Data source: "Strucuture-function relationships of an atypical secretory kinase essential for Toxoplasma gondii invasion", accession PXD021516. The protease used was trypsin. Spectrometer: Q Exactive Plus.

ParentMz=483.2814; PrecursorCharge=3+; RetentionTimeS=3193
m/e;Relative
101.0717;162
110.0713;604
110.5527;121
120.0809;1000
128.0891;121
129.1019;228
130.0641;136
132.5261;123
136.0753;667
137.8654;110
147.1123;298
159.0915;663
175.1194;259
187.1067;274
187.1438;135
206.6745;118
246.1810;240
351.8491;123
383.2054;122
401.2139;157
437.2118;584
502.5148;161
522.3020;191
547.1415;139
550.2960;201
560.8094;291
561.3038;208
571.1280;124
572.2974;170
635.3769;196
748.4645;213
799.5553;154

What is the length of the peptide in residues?
The peptide is 12 residues long.

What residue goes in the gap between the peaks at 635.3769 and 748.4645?
Here the gap is 113.0876, a match for leucine or isoleucine (L/I) with its residue mass of 113.0841.

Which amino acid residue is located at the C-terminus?
Lysine (K).

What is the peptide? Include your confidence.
{"LTLHGLLQYYVK": "99%"}

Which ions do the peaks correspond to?
136.0753 = Imm-Y, 110.0713 = Imm-H, 147.1123 = y1, 560.8094 = y9²⁺, 246.1810 = y2, 129.1019 = y1-H2O, 748.4645 = b7, 635.3769 = b6, 522.3020 = b5, 572.2974 = y4, 101.0717 = Imm-Q, 187.1438 = a2

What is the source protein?
RNA helicase (TGGT1_216860, A0A125YNR1), residues 265 to 276.